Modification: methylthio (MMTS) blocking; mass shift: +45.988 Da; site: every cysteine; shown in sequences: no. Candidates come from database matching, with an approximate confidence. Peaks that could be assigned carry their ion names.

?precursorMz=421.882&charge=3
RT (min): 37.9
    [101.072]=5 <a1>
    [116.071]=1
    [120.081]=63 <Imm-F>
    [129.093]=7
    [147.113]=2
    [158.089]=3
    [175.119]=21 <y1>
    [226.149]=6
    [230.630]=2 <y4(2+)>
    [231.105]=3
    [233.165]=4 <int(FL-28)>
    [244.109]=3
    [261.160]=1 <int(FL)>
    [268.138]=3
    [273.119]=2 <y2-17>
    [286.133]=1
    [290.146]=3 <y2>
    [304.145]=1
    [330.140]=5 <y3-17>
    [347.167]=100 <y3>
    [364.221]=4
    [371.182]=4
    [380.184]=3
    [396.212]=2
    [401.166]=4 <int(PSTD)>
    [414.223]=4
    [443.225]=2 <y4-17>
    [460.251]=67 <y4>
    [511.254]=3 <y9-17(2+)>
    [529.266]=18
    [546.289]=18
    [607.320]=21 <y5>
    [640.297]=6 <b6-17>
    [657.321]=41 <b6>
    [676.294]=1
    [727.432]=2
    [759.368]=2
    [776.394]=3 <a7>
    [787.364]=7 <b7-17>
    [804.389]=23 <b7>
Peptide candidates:
#1 QPSTDKFLGDR - firm, 99%
Elemental formula: C54H86N16O19
Bonds covered: 5 of 10
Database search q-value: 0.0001
Termini: one end was not made by the enzyme

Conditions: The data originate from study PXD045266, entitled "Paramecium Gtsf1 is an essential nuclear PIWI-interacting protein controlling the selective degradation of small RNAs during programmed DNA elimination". Source species: Paramecium triaurelia. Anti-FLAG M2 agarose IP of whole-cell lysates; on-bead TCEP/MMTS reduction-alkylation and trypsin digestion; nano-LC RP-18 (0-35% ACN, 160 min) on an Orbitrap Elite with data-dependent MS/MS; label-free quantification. Sample conditions: strain: 51; material: whole cells; time: about 1.5 h before onset of autogamy; extract: anti-FLAG immunoprecipitation. Digested with trypsin. The instrument used was LTQ Orbitrap Elite.